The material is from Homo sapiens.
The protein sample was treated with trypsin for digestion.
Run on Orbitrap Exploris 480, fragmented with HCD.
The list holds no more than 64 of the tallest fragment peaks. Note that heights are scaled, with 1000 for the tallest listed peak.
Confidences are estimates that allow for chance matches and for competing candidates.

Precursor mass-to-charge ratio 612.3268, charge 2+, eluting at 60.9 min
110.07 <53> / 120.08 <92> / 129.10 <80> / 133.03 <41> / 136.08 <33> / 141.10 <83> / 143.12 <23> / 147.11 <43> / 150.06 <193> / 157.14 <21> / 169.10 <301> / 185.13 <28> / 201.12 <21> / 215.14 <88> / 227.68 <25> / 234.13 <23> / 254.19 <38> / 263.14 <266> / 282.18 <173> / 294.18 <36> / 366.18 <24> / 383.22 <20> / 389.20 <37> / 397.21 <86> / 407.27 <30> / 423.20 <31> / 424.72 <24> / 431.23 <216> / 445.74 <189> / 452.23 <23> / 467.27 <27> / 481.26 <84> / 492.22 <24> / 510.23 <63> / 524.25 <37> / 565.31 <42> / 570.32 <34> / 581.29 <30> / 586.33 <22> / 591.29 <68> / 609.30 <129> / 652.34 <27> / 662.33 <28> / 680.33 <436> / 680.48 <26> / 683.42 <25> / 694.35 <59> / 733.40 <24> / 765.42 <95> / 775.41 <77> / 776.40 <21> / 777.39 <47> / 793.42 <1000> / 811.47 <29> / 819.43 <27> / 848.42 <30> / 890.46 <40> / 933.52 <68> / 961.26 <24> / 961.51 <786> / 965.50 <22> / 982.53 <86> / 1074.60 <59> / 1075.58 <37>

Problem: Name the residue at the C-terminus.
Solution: The residue is methionine (M).

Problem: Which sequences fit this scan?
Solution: VEHGSVALPAIM
How sure: 99%

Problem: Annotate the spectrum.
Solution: 110.07 is imm H, 141.10 is PA-CO internal, 150.06 is y(1), 157.14 is AL-CO internal, 169.10 is PA internal, 185.13 is AL internal, 201.12 is a(2), 263.14 is y(2), 282.18 is ALP internal, 366.18 is b(3), 397.21 is b(8)(2+), 423.20 is b(4), 431.23 is y(4), 445.74 is b(9)(2+), 481.26 is b(10)(2+), 492.22 is b(5)-H2O, 510.23 is b(5), 591.29 is b(6)-H2O, 609.30 is b(6), 652.34 is a(7), 662.33 is b(7)-H2O, 680.33 is b(7), 765.42 is a(8), 775.41 is b(8)-H2O, 793.42 is b(8), 961.51 is b(10), 1074.60 is b(11)

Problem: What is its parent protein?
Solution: Talin-1 (TLN1, Q9Y490), residues 442 to 453.

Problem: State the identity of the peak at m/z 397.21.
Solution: The peak at m/z 397.21 belongs to b(8)(2+), i.e. the first 8 residues (VEHGSVAL), charge 2+.